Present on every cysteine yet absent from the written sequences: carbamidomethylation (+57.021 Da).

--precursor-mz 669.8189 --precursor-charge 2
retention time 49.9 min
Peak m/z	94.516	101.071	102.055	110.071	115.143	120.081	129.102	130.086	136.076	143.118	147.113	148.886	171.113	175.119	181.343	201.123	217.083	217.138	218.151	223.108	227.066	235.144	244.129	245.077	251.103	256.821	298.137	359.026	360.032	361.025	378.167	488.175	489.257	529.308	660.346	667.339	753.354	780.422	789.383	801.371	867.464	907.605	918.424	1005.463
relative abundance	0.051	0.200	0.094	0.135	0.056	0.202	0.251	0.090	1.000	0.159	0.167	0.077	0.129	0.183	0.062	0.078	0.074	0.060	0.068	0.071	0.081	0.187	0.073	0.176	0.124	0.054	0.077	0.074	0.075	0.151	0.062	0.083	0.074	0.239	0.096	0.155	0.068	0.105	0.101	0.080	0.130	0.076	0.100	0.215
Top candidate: GIYSEEMPSVAR, 99%
Theoretical neutral mass: 1337.6286 Da | Intensity explained: 40% | Backbone bonds with an ion: 7 of 11 | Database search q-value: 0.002 | Observed mass: 1337.623 Da | Residues the ladder does not order: G1-I2, P8-A11
Identified fragments: imm(E) at 102.055, imm(Y) at 136.076, a2 at 143.118, b2 at 171.113, y1 at 175.119, y5 at 529.308, y6 at 660.346, y7 at 789.383, y8 at 918.424, y9 at 1005.463

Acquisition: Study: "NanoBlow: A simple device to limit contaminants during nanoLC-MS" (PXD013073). Sample source (organism): Mus musculus. Experimental condition: material: brain tryptic digest; dose: 100 ng peptide injected. The enzyme used for digestion was trypsin. The spectra come from Q Exactive, and fragmentation was by HCD.